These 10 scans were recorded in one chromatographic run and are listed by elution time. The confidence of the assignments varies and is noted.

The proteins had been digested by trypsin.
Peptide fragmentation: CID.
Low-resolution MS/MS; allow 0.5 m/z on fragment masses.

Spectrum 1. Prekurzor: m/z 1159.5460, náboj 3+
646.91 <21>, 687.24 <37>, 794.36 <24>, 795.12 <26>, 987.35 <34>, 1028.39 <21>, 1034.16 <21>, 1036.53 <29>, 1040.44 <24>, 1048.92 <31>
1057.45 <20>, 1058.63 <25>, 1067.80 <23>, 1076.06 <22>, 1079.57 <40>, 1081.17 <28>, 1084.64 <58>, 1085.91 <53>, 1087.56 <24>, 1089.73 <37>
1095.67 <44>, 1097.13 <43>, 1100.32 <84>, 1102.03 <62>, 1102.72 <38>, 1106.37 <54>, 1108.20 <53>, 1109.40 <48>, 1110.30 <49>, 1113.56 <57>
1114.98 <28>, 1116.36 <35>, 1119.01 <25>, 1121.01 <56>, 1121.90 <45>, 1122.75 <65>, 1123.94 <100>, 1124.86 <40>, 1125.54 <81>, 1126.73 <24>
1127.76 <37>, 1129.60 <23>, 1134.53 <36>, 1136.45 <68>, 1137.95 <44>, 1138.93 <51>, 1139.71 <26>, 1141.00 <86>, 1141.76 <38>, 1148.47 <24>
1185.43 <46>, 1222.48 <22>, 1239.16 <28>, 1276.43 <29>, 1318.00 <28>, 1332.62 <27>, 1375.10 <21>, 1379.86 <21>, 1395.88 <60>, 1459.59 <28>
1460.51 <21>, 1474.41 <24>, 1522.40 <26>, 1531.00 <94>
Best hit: GGTGGSPGSSSSSGSSREDSAPVTTVAAAGQVQQQQR (prob. 0.50)
Labelled peaks: 1531.00 is y31 2+, 1395.88 is b32 2+, 1113.56 is y10, 1121.01 is y21 2+, 687.24 is y5, 1459.59 is b33 2+

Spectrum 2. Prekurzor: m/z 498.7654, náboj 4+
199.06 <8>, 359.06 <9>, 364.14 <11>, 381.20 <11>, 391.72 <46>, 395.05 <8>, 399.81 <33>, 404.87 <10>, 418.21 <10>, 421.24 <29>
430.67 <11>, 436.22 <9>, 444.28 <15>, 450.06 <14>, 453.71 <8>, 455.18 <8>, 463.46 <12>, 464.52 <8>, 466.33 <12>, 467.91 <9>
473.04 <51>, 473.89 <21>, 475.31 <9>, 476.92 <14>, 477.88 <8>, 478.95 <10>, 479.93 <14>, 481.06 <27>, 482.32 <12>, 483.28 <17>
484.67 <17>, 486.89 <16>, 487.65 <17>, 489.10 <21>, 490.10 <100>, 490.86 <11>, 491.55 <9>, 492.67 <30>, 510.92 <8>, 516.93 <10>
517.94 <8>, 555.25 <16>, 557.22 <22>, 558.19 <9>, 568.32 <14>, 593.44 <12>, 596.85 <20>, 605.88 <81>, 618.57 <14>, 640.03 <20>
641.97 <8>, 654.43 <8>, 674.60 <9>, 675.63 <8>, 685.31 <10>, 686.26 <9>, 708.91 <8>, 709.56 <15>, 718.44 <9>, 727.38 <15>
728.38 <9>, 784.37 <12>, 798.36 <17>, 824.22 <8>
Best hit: ERGSC[Carbamidomethyl]HAVPDTPQILLAK (prob. 0.99)
Modifications: carbamidomethylation on C5
Molecular formula: C85H142N26O27S
Bond coverage: 7 of 17
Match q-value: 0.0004
Labelled peaks: 605.88 is b11 2+, 391.72 is y7 2+, 399.81 is b7 2+, 557.22 is y5, 798.36 is b7, 555.25 is b10 2+, 444.28 is y4, 727.38 is b6, 364.14 is b6 2+, 685.31 is y6, 728.38 is b6 M+1, 558.19 is y5 M+1, 718.44 is b13 2+, 654.43 is b12 2+

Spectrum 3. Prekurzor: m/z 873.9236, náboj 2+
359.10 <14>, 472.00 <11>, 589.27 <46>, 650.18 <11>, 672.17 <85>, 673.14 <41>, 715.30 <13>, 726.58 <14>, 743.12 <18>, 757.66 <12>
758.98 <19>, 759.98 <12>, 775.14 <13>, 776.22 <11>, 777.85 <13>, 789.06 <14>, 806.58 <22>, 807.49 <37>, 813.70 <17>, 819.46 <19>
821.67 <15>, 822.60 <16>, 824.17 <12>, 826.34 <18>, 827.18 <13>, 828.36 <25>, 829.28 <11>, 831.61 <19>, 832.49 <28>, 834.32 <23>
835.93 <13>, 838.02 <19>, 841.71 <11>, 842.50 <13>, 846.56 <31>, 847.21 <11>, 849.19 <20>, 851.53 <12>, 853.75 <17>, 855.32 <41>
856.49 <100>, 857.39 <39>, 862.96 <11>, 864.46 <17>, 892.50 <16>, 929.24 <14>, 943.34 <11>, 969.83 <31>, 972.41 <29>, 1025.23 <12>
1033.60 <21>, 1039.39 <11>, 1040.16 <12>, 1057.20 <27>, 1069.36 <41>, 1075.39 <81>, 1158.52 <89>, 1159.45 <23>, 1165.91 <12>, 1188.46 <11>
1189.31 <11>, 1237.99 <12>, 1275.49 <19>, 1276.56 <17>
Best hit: TQEISSEGSGVPDLEAK (prob. 0.99)
Modifications: none
Molecular formula: C72H119N19O31
Bond coverage: 6 of 16
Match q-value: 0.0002
Labelled peaks: 672.17 is y6, 1075.39 is b11, 673.14 is y6 M+1, 972.41 is y10, 828.36 is y8, 1275.49 is y13, 1276.56 is y13 M+1, 359.10 is b3, 775.14 is b7, 829.28 is y8 M+1, 1188.46 is y12

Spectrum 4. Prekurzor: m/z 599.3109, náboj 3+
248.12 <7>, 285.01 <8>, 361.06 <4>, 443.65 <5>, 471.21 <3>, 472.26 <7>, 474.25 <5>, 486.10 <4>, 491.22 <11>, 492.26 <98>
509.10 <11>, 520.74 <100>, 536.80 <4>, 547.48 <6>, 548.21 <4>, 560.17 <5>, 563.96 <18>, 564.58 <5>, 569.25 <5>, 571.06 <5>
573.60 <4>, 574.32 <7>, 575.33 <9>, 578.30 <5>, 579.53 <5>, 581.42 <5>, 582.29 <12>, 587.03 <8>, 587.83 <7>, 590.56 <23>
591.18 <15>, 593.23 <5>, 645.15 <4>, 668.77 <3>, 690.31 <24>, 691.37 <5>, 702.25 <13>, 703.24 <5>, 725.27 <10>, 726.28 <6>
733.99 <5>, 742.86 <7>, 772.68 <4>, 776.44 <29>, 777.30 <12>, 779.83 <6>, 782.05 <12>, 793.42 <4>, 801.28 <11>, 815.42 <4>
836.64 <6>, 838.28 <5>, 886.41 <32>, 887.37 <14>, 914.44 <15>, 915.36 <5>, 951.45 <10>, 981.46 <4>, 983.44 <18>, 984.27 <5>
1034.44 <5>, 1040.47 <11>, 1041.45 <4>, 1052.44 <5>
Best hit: LGHAETDEQLQNIISK (prob. 0.90)
Modifications: none
Molecular formula: C76H126N22O28
Bond coverage: 7 of 15
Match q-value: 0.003
Labelled peaks: 591.18 is b6-H2O, 702.25 is y6, 782.05 is b14 2+, 491.22 is b9 2+, 725.27 is b13 2+, 574.32 is y5, 472.26 is y8 2+, 703.24 is y6 M+1, 981.46 is b9, 815.42 is y7, 668.77 is b12 2+

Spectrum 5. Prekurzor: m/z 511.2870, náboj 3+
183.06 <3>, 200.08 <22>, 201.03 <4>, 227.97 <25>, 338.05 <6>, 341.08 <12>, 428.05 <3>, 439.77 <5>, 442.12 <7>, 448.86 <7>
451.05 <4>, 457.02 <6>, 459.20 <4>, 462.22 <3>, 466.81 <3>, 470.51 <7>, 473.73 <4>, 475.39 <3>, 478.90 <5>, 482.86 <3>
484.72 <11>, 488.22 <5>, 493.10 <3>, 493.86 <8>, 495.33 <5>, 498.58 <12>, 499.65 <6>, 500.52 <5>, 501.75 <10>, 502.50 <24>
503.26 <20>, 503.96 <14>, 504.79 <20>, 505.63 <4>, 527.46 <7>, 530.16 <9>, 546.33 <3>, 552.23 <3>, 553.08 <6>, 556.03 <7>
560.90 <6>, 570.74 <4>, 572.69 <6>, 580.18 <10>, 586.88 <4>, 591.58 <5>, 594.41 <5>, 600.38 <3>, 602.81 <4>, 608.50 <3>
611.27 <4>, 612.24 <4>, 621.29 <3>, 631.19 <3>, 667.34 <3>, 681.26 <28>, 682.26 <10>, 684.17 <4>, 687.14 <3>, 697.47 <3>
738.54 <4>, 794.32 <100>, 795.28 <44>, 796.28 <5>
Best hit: PSRWPGVAGPPALAR (prob. 0.45); alternatively EALRAATMEVKVGR via the M+1 peak (prob. 0.10)
More than one peptide fits the precursor and some of the fragments.
Labelled peaks, taking the likeliest candidate: 681.26 is b6 or y7

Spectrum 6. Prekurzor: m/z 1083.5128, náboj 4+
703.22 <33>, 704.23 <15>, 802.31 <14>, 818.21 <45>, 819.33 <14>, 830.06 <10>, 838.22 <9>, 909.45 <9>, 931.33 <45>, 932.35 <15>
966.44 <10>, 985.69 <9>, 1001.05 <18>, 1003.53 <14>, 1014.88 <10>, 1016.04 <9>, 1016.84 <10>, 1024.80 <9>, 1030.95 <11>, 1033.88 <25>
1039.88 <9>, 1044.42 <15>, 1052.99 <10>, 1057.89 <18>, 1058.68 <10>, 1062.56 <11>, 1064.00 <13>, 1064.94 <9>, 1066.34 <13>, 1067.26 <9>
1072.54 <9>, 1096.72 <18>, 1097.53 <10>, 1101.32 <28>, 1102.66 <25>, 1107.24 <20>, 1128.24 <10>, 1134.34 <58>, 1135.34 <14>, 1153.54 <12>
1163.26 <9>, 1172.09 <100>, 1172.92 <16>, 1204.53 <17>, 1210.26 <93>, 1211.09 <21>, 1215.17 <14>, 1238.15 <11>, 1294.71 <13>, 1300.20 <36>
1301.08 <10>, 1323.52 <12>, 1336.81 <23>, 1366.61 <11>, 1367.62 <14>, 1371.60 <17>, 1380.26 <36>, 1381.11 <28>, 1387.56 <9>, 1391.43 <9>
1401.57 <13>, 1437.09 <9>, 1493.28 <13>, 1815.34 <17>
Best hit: MDDKNVVPIC[Carbamidomethyl]QPSAGVHIVMPGYYSPENMGLLDPATSDGR (prob. 0.90)
Modifications: carbamidomethylation on C10
Molecular formula: C186H292N50O61S4
Bond coverage: 9 of 39
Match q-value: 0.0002
Labelled peaks: 1172.09 is b32 3+, 1210.26 is y34 3+ or b33 3+, 1134.34 is b31 3+, 931.33 is y9, 818.21 is y8, 1380.26 is b25 2+, 1300.20 is b36 3+, 703.22 is y7 or b6, 1101.32 is y11 or y31-H2O 3+, 1336.81 is b24 2+, 1096.72 is b20 2+ or b30 3+, 1815.34 is y34 2+ or b33 2+, 932.35 is y9 M+1, 1044.42 is y10, 819.33 is y8 M+1, 802.31 is b7, 1493.28 is b27 2+, 1030.95 is b19 2+

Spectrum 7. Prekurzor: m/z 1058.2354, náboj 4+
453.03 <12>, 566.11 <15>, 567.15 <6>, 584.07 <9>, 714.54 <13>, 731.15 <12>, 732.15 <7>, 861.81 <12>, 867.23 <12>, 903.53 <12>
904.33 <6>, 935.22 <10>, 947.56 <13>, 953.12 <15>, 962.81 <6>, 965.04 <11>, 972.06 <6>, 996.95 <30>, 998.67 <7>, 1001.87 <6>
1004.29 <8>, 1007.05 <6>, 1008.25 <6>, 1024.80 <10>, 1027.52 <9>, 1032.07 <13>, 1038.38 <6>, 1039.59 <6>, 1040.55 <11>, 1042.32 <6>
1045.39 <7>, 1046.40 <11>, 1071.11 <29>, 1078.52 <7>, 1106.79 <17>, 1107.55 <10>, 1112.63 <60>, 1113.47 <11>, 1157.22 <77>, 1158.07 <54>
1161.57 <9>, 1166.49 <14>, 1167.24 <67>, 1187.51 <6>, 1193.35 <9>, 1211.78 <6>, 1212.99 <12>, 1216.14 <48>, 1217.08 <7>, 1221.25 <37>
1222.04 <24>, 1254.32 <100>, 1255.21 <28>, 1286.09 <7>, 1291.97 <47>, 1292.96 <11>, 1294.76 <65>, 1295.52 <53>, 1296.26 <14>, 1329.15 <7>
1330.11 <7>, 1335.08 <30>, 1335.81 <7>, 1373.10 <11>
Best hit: LNEIDFYEAFM[Oxidation]EEPMTIPDKPNSEEEIVSFVEEHR (prob. 0.80); alternatively LNEIDFYEAFMEEPM[Oxidation]TIPDKPNSEEEIVSFVEEHR (prob. 0.10)
The peaks do not settle the modification site.
Labelled peaks, taking the likeliest candidate: 1254.32 is y31 3+, 1167.24 is y29 3+, 1112.63 is y28 3+, 1291.97 is y22 2+ or y32 3+, 1335.08 is y33 3+, 996.95 is y25 3+, 1071.11 is y18 2+, 714.54 is y18 3+ or b6-H2O, 861.81 is y22 3+, 903.53 is y7, 965.04 is y16 2+, 1373.10 is y34 3+, 1045.39 is b17 2+, 1078.52 is b9-NH3

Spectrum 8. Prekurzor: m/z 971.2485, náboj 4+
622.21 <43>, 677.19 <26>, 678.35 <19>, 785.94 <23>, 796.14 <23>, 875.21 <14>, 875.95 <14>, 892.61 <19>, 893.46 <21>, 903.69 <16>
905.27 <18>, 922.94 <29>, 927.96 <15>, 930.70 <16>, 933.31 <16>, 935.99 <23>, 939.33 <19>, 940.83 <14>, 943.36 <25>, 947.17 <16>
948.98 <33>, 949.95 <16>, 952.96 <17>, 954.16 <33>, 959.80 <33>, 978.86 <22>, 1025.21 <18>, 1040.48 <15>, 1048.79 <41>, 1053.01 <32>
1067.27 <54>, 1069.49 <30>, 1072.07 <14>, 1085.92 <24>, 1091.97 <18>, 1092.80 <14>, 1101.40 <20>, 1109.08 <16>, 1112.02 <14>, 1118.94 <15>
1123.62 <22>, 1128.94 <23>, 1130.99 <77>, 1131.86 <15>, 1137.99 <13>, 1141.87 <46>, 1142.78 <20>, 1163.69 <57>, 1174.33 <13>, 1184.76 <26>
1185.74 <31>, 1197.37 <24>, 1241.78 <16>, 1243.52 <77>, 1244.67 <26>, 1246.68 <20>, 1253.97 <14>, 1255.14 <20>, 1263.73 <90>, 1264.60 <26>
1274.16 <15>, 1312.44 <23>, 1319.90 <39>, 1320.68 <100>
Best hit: DSEDVYNLKNPTLFIFAENDTVIPLEQVSTLTQK (prob. 0.90)
Modifications: none
Molecular formula: C174H273N41O59
Bond coverage: 9 of 33
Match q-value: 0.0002
Labelled peaks: 1263.73 is b22 2+, 1243.52 is y11, 1163.69 is b20 2+, 1067.27 is y19 2+, 1048.79 is b18 2+, 1319.90 is b23 2+, 1244.67 is y11 M+1, 677.19 is y6, 1197.37 is y21 2+, 1123.62 is y20 2+, 1253.97 is y22 2+

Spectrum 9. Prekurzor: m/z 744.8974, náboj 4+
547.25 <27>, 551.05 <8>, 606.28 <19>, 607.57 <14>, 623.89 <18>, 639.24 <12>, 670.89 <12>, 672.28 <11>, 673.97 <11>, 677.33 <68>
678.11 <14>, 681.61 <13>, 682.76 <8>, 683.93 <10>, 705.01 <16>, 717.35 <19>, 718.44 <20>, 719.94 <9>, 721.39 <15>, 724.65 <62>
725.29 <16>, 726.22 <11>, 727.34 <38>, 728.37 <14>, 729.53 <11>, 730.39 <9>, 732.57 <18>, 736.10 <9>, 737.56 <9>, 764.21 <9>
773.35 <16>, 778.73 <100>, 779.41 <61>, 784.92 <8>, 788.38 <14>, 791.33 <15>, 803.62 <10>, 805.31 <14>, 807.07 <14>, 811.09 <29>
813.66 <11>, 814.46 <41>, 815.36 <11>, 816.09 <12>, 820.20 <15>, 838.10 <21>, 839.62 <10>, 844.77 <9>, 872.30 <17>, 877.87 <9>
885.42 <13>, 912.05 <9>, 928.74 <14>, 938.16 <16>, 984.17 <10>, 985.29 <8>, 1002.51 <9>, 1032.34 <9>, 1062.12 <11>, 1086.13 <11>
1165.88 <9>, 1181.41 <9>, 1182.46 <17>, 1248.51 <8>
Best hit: EVLAQLHEEAQLLAELSDQAAAVTWLK (prob. 0.90)
Modifications: none
Molecular formula: C133H214N34O43
Bond coverage: 7 of 26
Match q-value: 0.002
Labelled peaks: 547.25 is y4, 838.10 is b15 2+, 717.35 is y6, 938.16 is b17 2+, 773.35 is b14 2+ or b7-H2O, 791.33 is b7, 788.38 is y7, 1248.51 is b11

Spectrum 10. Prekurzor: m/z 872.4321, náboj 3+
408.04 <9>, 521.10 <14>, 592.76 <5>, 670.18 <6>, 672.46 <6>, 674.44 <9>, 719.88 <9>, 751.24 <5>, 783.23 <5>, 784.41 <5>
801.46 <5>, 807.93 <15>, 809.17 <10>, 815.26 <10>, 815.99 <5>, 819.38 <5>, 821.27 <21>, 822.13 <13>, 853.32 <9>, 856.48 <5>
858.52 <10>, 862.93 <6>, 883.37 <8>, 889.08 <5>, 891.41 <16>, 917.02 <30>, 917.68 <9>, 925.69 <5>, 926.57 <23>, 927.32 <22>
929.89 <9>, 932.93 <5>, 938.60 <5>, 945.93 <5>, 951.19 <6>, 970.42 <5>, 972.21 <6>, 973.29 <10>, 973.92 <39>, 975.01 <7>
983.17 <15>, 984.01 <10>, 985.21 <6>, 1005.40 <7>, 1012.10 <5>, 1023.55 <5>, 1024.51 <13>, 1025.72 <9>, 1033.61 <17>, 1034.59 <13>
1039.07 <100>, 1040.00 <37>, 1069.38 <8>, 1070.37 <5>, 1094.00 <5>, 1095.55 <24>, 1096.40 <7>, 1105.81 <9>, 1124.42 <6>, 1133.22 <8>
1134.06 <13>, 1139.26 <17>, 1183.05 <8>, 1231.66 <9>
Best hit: [Gln->pyro-Glu]-QNLSIMIQDLDIMMLTFHHFGK (prob. 0.90)
Modifications: cyclisation to pyroglutamate on the N-terminus
Molecular formula: C118H183N29O32S3
Bond coverage: 8 of 21
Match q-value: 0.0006
Labelled peaks: 1039.07 is y17 2+, 973.92 is y16 2+, 917.02 is y15 2+, 1095.55 is y18 2+, 1139.26 is y19 2+, 815.26 is b14 2+, 853.32 is y14 2+, 1231.66 is y10-NH3, 1133.22 is b19 2+, 670.18 is b6, 862.93 is b15-H2O 2+, 783.23 is b7, 856.48 is y7-NH3